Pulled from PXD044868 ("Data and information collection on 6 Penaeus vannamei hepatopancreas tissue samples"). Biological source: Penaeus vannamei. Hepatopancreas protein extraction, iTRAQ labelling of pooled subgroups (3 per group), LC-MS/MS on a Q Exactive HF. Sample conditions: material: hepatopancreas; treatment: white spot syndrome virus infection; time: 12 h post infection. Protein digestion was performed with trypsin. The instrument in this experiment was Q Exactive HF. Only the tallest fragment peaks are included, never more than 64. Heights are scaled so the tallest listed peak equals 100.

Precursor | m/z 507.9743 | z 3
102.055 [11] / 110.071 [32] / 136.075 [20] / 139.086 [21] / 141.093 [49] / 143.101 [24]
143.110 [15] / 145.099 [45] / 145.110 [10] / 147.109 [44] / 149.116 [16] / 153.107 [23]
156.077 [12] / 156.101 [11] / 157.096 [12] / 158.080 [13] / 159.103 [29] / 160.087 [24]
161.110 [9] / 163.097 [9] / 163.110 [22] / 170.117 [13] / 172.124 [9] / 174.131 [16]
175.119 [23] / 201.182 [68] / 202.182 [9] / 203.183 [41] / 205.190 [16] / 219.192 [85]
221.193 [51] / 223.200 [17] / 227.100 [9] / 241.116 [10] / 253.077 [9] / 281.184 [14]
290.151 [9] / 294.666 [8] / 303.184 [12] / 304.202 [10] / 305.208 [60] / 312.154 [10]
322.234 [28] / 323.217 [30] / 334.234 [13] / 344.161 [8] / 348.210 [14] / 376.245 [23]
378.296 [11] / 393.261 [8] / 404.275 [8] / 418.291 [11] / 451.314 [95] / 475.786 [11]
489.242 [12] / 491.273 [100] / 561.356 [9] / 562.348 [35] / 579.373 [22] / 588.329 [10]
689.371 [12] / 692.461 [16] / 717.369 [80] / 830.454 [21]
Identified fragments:
451.314	y1 +K[iTRAQ8plex]
579.373	y2 +Q
692.461	y3 +L
376.245	b1 +[iTRAQ8plex]-A
491.273	b2 +D
588.329	b3 +P
717.369	b4 +E
830.454	b5 +I
562.348	y2-NH3
689.371	a4
102.055	immonium E
Sequence: [iTRAQ8plex]-ADPEILQK[iTRAQ8plex] [99%]
PTMs: an iTRAQ 8-plex tag on the N-terminus and an iTRAQ 8-plex tag on K8
Chemical formula: C54[13C]14H116N16[15N]2O20
Theoretical neutral mass: 1520.9024 Da
Precursor error: -0.9 ppm
Cleavages seen: 7 of 7
Species: Penaeus vannamei
Measured neutral mass: 1520.901 Da